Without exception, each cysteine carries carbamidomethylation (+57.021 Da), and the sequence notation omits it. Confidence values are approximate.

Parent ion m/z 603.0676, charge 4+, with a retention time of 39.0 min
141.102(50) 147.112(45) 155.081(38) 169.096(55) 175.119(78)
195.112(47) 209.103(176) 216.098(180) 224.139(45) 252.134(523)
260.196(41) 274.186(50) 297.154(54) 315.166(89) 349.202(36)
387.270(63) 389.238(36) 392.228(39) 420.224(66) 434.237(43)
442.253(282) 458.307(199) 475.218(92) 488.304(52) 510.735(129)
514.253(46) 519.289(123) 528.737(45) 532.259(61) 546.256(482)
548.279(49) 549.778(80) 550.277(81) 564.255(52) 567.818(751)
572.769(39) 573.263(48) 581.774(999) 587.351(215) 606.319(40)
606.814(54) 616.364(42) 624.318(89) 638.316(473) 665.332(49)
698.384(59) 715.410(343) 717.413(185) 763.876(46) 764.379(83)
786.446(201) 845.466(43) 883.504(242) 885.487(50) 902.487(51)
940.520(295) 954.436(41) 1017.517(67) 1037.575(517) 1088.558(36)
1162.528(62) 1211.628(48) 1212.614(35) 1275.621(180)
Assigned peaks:
| m/z | ion |
|---|---|
| 175.119 | y1 |
| 274.186 | y2 |
| 387.270 | y3 |
| 458.307 | y4 |
| 587.351 | y5 |
| 715.410 | y6 |
| 786.446 | y7 |
| 883.504 | y8 |
| 442.253 | y8++ |
| 940.520 | y9 |
| 1037.575 | y10 |
| 519.289 | y10++ |
| 567.818 | y11++ |
| 209.103 | b2 |
| 665.332 | b7 |
| 475.218 | b9++ |
| 510.735 | b10++ |
| 546.256 | b11++ |
| 1162.528 | b12 |
| 581.774 | b12++ |
| 1275.621 | b13 |
| 638.316 | b13++ |
| 763.876 | b16++ |
| 698.384 | y6-NH3 |
| 349.202 | y6-H2O++ |
| 572.769 | b12-H2O++ |
| 573.263 | b12-NH3++ |
| 1211.628 | b13-CH4SO |
| 141.102 | internal-PA-CO |
| 155.081 | internal-PG |
| 169.096 | internal-PA |
| 195.112 | internal-PP |
| 216.098 | internal-NT |
| 252.134 | internal-PPG |
| 297.154 | internal-PAQ |
| 420.224 | internal-PPGPA |
| 548.279 | internal-PPGPAQ |
| 764.379 | b16++ isotope |
Possible identities:
#1 AHGNTALHM[Oxidation]AAALPPGPAQEAIVR [0.99]
PTMs: oxidation on M9
Molecular formula: C104H169N33O31S
Calculated mass: 2408.2383 Da
Mass error: +1.2 ppm
Cleavages seen: 17 of 23
From protein: NF-kappa-B inhibitor delta (NFKBID, Q8NI38)
Residues whose order the peaks leave open: A1-H2, G3-L7, H8-M9

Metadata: Organism of origin: Homo sapiens. The enzyme used for digestion was trypsin. These are HCD spectra.